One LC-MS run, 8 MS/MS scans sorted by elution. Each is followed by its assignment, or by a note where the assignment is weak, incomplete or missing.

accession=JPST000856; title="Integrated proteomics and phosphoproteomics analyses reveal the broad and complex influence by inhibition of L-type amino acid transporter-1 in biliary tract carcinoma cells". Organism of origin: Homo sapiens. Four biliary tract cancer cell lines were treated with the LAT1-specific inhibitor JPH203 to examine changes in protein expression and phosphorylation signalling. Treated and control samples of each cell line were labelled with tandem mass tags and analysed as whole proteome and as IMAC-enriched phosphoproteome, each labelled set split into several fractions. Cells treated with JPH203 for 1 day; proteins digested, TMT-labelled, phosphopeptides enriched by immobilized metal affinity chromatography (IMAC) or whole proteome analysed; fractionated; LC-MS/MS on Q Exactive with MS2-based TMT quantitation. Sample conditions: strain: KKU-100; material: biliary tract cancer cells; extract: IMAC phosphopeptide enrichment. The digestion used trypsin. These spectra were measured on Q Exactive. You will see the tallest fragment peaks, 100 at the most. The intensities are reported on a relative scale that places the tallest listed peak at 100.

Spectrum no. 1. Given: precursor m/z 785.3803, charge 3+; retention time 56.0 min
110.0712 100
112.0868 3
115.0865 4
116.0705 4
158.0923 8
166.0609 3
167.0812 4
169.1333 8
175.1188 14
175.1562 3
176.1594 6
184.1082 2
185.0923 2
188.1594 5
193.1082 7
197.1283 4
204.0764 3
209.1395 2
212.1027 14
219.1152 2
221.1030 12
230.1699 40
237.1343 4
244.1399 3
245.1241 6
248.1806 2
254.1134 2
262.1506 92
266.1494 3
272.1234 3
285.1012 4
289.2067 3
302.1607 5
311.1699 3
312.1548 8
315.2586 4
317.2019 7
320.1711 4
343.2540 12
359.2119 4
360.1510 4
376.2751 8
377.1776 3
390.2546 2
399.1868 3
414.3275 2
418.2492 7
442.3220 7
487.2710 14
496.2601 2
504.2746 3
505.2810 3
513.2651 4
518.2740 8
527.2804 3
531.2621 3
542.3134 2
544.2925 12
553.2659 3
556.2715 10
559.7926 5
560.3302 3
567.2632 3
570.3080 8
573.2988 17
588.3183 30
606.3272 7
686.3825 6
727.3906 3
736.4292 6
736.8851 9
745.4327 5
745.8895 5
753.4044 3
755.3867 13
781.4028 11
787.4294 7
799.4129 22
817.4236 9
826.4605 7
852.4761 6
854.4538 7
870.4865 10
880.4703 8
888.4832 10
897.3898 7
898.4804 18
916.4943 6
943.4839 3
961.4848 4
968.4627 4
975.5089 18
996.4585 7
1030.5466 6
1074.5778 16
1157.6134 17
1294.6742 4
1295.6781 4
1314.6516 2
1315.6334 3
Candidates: {"(tmt)-STST(ph)PNVHM(ox)VSTTLPVDSR": "very strong, 98%"}
Chemical formula: C92[13C]4H162N26[15N]O37PS; Explained intensity: 66%; Precursor neutral mass: 2353.119 Da
Ion assignments: 110.0712 immonium H, 262.1506 y2, 230.1699 whole tag, 588.3183 b4-H3PO4, 799.4129 b6-H3PO4, 898.4804 b7-H3PO4, 975.5089 y9, 1157.6134 y11-CH4SO, 573.2988 y5, 1074.5778 y10, 175.1188 y1, 212.1027 PN internal, 487.2710 b3-H2O, 556.2715 y5-NH3, 888.4832 y8, 312.1548 PVD internal, 158.0923 y1-NH3, 169.1333 PV-CO internal, 518.2740 b8-H3PO4^2, 418.2492 b2, 897.3898 b6, 996.4585 b7, 787.4294 y7, 317.2019 b1, 686.3825 y6, 245.1241 y2-NH3, 285.1012 HM(ox) internal, 968.4627 a7, 1295.6781 y12-CH4SO 13C, 197.1283 PV internal, 237.1343 VH internal, 360.1510 y3-NH3, 1294.6742 y12-CH4SO, 244.1399 y2-H2O, 377.1776 y3, 112.0868 immonium R-NH3, 505.2810 b3, 567.2632 b8^2, 399.1868 PVDS internal, 311.1699 PNV internal, 289.2067 a1, 209.1395 VH-CO internal, 184.1082 PN-CO internal, 390.2546 a2

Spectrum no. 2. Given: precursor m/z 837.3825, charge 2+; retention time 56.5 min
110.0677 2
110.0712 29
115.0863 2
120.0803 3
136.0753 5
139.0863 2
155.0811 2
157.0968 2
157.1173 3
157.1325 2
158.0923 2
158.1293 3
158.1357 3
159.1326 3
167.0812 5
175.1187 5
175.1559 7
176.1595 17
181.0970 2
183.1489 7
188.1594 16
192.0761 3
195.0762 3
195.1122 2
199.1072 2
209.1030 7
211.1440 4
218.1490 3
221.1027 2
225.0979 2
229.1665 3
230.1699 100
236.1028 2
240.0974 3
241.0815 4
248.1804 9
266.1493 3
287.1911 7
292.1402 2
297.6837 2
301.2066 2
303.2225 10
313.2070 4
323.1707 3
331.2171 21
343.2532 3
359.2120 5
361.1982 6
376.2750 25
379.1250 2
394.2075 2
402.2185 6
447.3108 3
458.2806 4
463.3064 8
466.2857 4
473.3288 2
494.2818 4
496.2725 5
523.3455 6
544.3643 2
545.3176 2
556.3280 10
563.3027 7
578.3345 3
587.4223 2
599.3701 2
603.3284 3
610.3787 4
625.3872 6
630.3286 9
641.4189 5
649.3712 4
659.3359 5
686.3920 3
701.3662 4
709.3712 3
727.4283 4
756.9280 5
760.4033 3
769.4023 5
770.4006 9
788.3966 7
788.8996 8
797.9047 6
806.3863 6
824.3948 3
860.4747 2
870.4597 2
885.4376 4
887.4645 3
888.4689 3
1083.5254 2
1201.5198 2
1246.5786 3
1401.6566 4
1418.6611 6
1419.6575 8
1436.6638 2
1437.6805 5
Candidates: {"(tmt)-TYS(ph)QDC(cam)SFK(tmt)": "very strong, 99%"}
Chemical formula: C64[13C]8H111N14[15N]2O25PS; Explained intensity: 38%; Precursor neutral mass: 1672.750 Da
Ion assignments: 230.1699 whole tag, 376.2750 y1, 331.2171 b1, 303.2225 a1, 770.4006 y4, 788.8996 precursor-H3PO4^2 13C, 563.3027 b3-H3PO4, 788.3966 precursor-H3PO4^2, 806.3863 b5-H3PO4, 523.3455 y2, 136.0753 immonium Y, 885.4376 y5, 610.3787 y3, 466.2857 a2, 494.2818 b2, 120.0803 immonium F

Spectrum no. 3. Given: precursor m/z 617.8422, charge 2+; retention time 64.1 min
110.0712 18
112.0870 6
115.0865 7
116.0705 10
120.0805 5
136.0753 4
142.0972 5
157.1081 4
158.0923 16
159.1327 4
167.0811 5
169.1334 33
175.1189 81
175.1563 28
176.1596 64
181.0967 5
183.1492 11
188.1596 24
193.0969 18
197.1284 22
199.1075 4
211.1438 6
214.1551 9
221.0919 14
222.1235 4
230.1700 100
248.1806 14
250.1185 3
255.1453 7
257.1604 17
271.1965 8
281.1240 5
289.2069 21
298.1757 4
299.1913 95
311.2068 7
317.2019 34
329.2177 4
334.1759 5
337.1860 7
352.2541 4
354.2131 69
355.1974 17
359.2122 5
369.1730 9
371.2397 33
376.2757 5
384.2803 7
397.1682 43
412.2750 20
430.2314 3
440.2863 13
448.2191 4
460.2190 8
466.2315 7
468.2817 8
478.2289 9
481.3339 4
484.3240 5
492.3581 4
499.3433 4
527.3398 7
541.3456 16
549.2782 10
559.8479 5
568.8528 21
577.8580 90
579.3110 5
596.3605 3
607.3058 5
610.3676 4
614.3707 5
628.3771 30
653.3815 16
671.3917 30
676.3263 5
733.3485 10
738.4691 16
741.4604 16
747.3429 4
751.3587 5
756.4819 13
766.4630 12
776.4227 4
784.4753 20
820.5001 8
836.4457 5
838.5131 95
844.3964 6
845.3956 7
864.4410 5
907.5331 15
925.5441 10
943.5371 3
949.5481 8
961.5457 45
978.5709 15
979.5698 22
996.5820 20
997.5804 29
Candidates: {"(tmt)-S(ph)PLSGIPVR": "very strong, 99%"}
Chemical formula: C49[13C]4H93N13[15N]O17P; Explained intensity: 40%; Precursor neutral mass: 1233.670 Da
Ion assignments: 230.1700 whole tag, 838.5131 y8, 175.1189 y1, 354.2131 y3-NH3, 397.1682 b1, 371.2397 y3, 628.3771 y6, 568.8528 precursor-H3PO4^2, 355.1974 PLSG internal, 257.1604 y2-NH3, 653.3815 b5-H3PO4, 741.4604 y7, 158.0923 y1-NH3, 541.3456 y5, 766.4630 b6-H3PO4, 733.3485 b5-H2O, 369.1730 a1, 820.5001 y8-H2O, 468.2817 PLSGI internal, 112.0870 immonium R-NH3, 484.3240 y4, 579.3110 a3, 676.3263 b4-H2O, 751.3587 b5, 864.4410 b6, 836.4457 a6, 607.3058 b3, 157.1081 y1-H2O, 298.1757 PLS internal, 610.3676 y6-H2O, 596.3605 b4-H3PO4

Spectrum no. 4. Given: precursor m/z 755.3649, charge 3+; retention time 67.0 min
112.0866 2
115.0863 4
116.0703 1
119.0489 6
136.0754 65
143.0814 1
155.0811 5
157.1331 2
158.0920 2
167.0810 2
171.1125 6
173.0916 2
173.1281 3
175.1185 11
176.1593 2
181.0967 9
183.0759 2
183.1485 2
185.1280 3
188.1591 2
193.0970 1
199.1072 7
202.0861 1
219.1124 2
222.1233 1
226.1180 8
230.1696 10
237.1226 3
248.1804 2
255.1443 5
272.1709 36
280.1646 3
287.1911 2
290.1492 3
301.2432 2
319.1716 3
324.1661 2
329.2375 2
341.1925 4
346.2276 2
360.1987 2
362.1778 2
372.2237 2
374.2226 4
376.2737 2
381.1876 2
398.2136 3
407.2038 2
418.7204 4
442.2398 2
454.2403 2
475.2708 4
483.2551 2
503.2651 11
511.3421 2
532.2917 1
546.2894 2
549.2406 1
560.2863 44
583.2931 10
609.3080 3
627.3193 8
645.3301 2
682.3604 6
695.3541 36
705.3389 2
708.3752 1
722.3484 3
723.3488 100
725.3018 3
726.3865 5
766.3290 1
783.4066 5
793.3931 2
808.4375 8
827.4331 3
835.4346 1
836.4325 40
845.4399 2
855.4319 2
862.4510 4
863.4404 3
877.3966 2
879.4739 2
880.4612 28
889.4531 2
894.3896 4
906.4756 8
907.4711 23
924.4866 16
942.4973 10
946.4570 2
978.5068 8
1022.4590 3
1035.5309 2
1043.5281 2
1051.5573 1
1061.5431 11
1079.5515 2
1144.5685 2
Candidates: {"(tmt)-GSEGYLAATYPTVGQTS(ph)PR": "strong, 95%"}
Chemical formula: C93[13C]4H152N24[15N]O35P; Explained intensity: 74%; Precursor neutral mass: 2263.073 Da
Ion assignments: 723.3488 b5, 136.0754 immonium Y, 560.2863 b4, 836.4325 b6, 272.1709 y2, 695.3541 a5, 907.4711 b7, 924.4866 y9-H3PO4, 1061.5431 b9-H2O, 175.1185 y1, 503.2651 b3, 230.1696 whole tag, 181.0967 PT-H2O internal, 808.4375 a6, 978.5068 b8, 627.3193 y6-H3PO4, 199.1072 PT internal, 171.1125 PT-CO internal, 155.0811 AT-H2O internal, 255.1443 y2-NH3, 726.3865 y7-H3PO4, 475.2708 a3, 374.2226 b2, 115.0863 AA-CO internal, 341.1925 y3-H3PO4, 827.4331 y8-H3PO4, 1022.4590 y9, 725.3018 y6, 185.1280 LA internal, 287.1911 b1, 879.4739 a7, 173.0916 AT internal, 705.3389 b5-H2O, 1079.5515 b9, 158.0920 y1-NH3, 483.2551 PTVGQ internal, 889.4531 b7-H2O, 442.2398 y4-H3PO4, 157.1331 LA-CO internal, 112.0866 immonium R-NH3, 346.2276 a2, 143.0814 AA internal, 532.2917 a4, 1051.5573 a9

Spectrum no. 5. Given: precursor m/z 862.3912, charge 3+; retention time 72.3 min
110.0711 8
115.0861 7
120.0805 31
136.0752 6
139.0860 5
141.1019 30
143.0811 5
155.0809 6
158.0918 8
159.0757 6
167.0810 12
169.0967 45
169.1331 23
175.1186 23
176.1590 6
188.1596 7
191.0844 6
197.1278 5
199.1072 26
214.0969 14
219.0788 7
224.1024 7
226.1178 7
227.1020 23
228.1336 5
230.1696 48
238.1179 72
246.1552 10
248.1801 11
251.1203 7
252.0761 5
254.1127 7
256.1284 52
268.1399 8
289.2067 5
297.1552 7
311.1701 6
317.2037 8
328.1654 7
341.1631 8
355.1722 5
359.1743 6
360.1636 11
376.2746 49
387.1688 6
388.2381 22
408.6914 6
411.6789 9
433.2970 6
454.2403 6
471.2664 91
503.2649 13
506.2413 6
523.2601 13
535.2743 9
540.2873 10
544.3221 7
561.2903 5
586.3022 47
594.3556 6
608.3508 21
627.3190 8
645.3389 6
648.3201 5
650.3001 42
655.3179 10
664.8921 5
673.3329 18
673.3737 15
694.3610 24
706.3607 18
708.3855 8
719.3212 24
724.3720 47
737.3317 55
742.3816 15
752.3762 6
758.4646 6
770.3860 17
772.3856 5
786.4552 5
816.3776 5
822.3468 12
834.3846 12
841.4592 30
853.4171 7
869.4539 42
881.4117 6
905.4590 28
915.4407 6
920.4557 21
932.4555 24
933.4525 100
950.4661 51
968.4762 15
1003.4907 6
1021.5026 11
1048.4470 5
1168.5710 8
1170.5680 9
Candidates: {"(tmt)-SAM(ox)DSPVPASMFAPEPSS(ph)PGAAR": "strong, 95%"}
Chemical formula: C104[13C]4H171N27[15N]O39PS2; Explained intensity: 58%; Precursor neutral mass: 2584.152 Da
Ion assignments: 933.4525 b7, 471.2664 y5, 238.1179 PAS-H2O internal, 737.3317 b5, 256.1284 PAS internal, 950.4661 y10-H3PO4, 230.1696 whole tag, 724.3720 y8-H3PO4, 586.3022 b4-CH4SO, 650.3001 b4, 869.4539 b7-CH4SO, 120.0805 immonium F, 905.4590 a7, 719.3212 b5-H2O, 175.1186 y1, 388.2381 b2, 673.3329 b5-CH4SO, 770.3860 b6-CH4SO, 822.3468 y8, 834.3846 b6, 1021.5026 y11-H3PO4, 246.1552 y2, 540.2873 y6-H3PO4, 535.2743 b3, 1170.5680 b10-H2O, 411.6789 y8^2, 317.2037 b1, 627.3190 y7-H3PO4, 158.0918 y1-NH3, 1168.5710 y12-H3PO4, 226.1178 PGA internal, 297.1552 PGAA internal, 853.4171 y9-H3PO4, 387.1688 PASM internal, 915.4407 b7-H2O, 454.2403 y5-NH3, 816.3776 b6-H2O, 289.2067 a1, 1048.4470 y10

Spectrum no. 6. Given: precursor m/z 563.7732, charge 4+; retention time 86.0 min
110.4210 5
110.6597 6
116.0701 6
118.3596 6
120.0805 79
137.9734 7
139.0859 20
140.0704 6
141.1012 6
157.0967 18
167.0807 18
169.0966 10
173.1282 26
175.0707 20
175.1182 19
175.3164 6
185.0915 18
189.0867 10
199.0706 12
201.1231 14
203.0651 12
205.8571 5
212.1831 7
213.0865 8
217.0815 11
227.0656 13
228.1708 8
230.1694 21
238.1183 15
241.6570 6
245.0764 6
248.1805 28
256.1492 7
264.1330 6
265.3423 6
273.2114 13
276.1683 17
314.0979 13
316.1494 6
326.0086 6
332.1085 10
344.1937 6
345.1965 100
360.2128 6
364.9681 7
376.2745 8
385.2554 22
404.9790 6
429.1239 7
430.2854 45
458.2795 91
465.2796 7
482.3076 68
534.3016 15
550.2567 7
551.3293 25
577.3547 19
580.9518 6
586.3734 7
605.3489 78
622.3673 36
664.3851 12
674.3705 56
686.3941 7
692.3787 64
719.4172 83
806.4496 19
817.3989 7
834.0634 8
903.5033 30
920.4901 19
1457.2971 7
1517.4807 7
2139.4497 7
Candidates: {"(tmt)-DLFSLDSEDPSPAS(ph)PPLR": "very strong, 99%"}
Chemical formula: C93[13C]4H152N22[15N]O36P; Explained intensity: 81%; Precursor neutral mass: 2251.064 Da
Ion assignments: 345.1965 b1, 458.2795 b2, 719.4172 y7-H3PO4, 120.0805 immonium F, 605.3489 b3, 482.3076 y4, 692.3787 b4, 674.3705 b4-H2O, 430.2854 a2, 622.3673 y6-H3PO4, 903.5033 y9-H3PO4, 173.1282 SL-CO internal, 551.3293 y5-H3PO4, 385.2554 y3, 230.1694 whole tag, 175.0707 DS-CO internal, 806.4496 y8-H3PO4, 175.1182 y1, 920.4901 b6, 577.3547 a3, 185.0915 PS internal, 157.0967 PS-CO internal, 167.0807 PS-H2O internal, 276.1683 y5-H3PO4^2, 201.1231 SL internal, 227.0656 ED-H2O internal, 314.0979 DSE-H2O internal, 199.0706 SE-H2O internal, 203.0651 DS internal, 664.3851 a4, 217.0815 SE internal, 189.0867 SE-CO internal, 169.0966 PA internal, 332.1085 DSE internal, 213.0865 DP internal, 817.3989 y7, 465.2796 y4-NH3, 316.1494 y5-H2O^2, 245.0764 ED internal, 241.6570 y4^2, 360.2128 y7-H3PO4^2, 141.1012 PA-CO internal

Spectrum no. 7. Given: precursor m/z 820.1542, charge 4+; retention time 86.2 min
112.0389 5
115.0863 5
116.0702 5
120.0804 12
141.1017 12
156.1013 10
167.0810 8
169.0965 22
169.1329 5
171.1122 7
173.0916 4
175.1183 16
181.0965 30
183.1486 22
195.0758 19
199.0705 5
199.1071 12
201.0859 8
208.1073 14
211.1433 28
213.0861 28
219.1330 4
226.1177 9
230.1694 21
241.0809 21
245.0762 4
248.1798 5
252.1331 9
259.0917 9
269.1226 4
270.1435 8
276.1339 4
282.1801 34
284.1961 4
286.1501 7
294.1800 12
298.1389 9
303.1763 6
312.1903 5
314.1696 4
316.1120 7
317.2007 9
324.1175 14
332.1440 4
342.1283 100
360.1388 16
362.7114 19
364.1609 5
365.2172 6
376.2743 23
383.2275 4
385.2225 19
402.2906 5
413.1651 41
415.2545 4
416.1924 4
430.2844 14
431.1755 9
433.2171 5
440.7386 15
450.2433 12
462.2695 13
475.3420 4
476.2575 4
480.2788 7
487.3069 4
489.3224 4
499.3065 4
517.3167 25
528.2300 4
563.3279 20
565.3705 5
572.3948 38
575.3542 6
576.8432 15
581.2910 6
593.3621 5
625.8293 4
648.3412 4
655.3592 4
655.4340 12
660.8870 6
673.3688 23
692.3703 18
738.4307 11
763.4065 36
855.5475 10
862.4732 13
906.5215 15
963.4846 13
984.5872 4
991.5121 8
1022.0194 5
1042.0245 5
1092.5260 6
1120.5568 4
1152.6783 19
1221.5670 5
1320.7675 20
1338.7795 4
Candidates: {"(tmt)-SLSSS(ph)PQAQPPRPAELSDEEVAELFQR": "moderate, 65%", "(tmt)-SLSS(ph)SPQAQPPRPAELSDEEVAELFQR": "very weak, 30%"}
Precursor neutral mass: 3276.588 Da
Ion assignments (best match): 763.4065 y6, 517.3167 b3, 673.3688 b5-H3PO4, 230.1694 whole tag, 563.3279 y4, 692.3703 y5, 175.1183 y1, 430.2844 b2, 862.4732 y7, 120.0804 immonium F, 450.2433 y3, 298.1389 PAE internal, 317.2007 b1, 991.5121 y8, 286.1501 y2-NH3, 303.1763 y2, 433.2171 y3-NH3, 1042.0245 y18^2, 402.2906 a2, 1120.5568 y9, 648.3412 PPRPAE internal, 314.1696 AEL internal, 499.3065 b3-H2O, 489.3224 a3

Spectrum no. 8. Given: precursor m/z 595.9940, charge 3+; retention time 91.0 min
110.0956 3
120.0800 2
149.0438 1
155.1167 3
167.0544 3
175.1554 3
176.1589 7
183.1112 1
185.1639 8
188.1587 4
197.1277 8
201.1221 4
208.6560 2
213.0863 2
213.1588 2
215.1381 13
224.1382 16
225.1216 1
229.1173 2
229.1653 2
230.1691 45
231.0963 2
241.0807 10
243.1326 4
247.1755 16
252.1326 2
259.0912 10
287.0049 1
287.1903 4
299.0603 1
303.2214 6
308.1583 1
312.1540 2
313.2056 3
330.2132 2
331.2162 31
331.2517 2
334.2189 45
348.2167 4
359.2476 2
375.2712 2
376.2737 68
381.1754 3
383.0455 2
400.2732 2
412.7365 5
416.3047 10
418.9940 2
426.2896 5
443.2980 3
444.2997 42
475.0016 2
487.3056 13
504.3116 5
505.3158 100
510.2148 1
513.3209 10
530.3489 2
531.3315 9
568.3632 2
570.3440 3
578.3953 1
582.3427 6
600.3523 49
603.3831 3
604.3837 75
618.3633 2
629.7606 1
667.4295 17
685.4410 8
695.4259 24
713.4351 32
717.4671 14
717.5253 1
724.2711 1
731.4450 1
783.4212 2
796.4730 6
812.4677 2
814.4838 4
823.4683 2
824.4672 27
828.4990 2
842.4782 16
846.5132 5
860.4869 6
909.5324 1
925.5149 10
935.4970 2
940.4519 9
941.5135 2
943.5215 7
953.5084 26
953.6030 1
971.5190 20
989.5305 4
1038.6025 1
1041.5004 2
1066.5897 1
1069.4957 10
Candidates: {"(tmt)-TISS(ph)LEEIVEK(tmt)": "very strong, 98%"}
Chemical formula: C70[13C]8H135N14[15N]2O28P; Explained intensity: 65%; Precursor neutral mass: 1784.960 Da
Ion assignments: 505.3158 y2, 604.3837 y3, 376.2737 y1, 600.3523 b4-H3PO4, 230.1691 whole tag, 444.2997 b2, 713.4351 b5-H3PO4, 331.2162 b1, 971.5190 b7-H3PO4, 842.4782 b6-H3PO4, 717.4671 y4, 487.3056 y2-H2O, 215.1381 LE-CO internal, 259.0912 EE internal, 416.3047 a2, 1069.4957 b7, 513.3209 b3-H2O, 241.0807 EE-H2O internal, 531.3315 b3, 940.4519 b6, 185.1639 IV-CO internal, 303.2214 a1, 426.2896 b2-H2O, 846.5132 y5, 201.1221 IS internal, 243.1326 LE internal, 213.1588 IV internal, 1041.5004 a7, 359.2476 y1-NH3, 828.4990 y5-H2O, 231.0963 EE-CO internal, 229.1173 VE internal, 183.1112 IS-H2O internal, 225.1216 LE-H2O internal